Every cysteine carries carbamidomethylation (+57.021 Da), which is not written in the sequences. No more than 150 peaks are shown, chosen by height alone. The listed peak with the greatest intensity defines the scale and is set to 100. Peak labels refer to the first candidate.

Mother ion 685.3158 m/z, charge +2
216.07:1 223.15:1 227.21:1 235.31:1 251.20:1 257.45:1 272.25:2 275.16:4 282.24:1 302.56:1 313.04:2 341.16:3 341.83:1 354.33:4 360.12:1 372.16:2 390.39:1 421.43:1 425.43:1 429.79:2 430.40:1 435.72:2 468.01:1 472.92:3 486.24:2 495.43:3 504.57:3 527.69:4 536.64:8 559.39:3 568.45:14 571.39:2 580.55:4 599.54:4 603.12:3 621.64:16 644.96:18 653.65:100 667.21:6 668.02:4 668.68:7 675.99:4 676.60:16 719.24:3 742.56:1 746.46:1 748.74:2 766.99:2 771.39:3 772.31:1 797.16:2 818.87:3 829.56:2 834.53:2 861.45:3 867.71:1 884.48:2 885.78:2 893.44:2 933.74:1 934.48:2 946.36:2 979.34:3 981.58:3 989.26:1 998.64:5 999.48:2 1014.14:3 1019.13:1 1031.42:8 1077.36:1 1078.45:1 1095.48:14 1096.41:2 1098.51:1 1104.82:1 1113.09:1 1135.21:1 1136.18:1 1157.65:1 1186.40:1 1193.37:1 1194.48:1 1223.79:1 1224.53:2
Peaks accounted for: 275.16: y2, 771.39: y6, 884.48: y7, 998.64: y8, 568.45: y9(2+), 599.54: b5, 1095.48: b9, 981.58: y8-NH3, 354.33: b3-H2O, 571.39: a5, 676.60: prec-H2O(2+), 772.31: y6 isotope, 999.48: y8 isotope, 1096.41: b9 isotope
Candidate sequences:
* SFHNLM[Oxidation]M[Oxidation]SDKK | almost certain
Calculated monoisotopic mass: 1368.6166 Da
Precursor error: +0.3 ppm
Matched intensity: 22%
Cleavages seen: 5 of 10
Organism: Homo sapiens
Precursor neutral mass: 1368.617 Da
Order not fixed by the main ion series: S1-F2, M6-D9

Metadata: The material is from Homo sapiens. Experimental condition: strain: MCF-7; material: cells; extract: immunoprecipitate, in-gel trypsin digest. The digesting enzyme was trypsin. The fragment scans are low resolution (about ±0.5 m/z).